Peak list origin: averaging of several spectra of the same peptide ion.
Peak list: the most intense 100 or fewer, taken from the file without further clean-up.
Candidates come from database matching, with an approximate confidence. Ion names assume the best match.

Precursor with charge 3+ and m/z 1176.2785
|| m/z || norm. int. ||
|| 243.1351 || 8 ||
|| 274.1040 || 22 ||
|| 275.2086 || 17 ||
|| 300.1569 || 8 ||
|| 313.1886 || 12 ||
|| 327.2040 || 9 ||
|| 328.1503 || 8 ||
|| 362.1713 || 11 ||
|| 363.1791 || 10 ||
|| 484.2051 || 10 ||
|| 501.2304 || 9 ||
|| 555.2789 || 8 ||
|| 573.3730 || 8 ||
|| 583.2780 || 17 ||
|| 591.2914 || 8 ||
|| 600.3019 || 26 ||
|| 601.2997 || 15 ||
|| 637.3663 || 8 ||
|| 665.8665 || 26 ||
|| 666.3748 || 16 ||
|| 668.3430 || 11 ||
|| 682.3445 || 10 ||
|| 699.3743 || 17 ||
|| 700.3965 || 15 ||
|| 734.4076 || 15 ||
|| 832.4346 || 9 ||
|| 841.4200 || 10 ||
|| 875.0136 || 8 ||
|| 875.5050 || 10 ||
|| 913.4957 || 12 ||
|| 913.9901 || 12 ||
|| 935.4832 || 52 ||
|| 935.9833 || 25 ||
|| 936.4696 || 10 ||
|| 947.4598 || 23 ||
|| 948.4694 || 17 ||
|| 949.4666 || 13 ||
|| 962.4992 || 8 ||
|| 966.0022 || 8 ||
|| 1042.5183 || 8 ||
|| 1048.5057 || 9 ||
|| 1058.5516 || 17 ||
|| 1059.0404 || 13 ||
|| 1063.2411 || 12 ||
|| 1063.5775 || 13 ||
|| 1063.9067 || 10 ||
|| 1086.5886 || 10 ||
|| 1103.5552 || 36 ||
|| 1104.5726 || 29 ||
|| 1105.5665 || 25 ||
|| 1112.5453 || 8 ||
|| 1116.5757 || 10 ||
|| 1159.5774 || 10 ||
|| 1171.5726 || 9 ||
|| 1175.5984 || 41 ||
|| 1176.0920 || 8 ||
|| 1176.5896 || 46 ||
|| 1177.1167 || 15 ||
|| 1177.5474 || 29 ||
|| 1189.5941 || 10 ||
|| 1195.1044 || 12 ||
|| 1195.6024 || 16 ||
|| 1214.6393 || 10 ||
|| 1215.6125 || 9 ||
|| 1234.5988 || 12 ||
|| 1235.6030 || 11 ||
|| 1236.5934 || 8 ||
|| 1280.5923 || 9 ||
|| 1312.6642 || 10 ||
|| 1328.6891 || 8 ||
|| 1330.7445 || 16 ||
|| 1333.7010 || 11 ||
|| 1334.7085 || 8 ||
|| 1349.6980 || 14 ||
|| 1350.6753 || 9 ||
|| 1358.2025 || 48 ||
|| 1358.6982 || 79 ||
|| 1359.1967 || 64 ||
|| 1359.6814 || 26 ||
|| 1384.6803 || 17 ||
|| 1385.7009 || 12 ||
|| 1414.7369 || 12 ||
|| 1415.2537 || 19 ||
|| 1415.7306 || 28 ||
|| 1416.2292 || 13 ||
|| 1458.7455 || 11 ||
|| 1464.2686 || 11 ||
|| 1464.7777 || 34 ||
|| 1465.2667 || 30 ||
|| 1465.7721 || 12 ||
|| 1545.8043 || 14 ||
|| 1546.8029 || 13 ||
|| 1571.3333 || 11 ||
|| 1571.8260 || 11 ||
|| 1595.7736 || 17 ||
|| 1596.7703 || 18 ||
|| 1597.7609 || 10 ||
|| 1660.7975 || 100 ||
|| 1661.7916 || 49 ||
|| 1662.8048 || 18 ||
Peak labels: b3 = 274.1040 | y2 = 275.2086 | int(GEI) = 300.1569 | int(NVV) = 313.1886 | int(INV) = 327.2040 | int(VFD) = 362.1713 | b5-NH3 = 484.2051 | b5 = 501.2304 | b6-NH3 = 583.2780 | b6 = 600.3019 | int(PAAVFD) = 601.2997 | b7-NH3 = 682.3445 | b7 = 699.3743 | y7 = 734.4076 | y12 = 1333.7010 | y12 13C = 1334.7085 | y25-NH3^2 = 1349.6980 | y25^2 = 1358.2025 | y25^2 13C = 1358.6982 | y25^2 13C2 = 1359.1967 | y25^2 13C3 = 1359.6814 | y26^2 = 1414.7369 | y26^2 13C = 1415.2537 | y27^2 = 1464.2686 | y27^2 13C = 1464.7777 | y27^2 13C2 = 1465.2667 | y27^2 13C3 = 1465.7721 | y14 = 1545.8043 | y14 13C = 1546.8029
Proposed peptides:
- SGEINVVIPAAVFDGREVQPDQMINISGSLDKK	0.90
Elemental formula: C153H252N42O51S; Matched intensity: 34%; Species: Escherichia coli; Residues whose order the peaks leave open: S1-E3, I4-N5, P9-Q19, P20-D21, Q22-I26, S27-D31

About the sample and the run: Sample: Escherichia coli. Fragmented using HCD.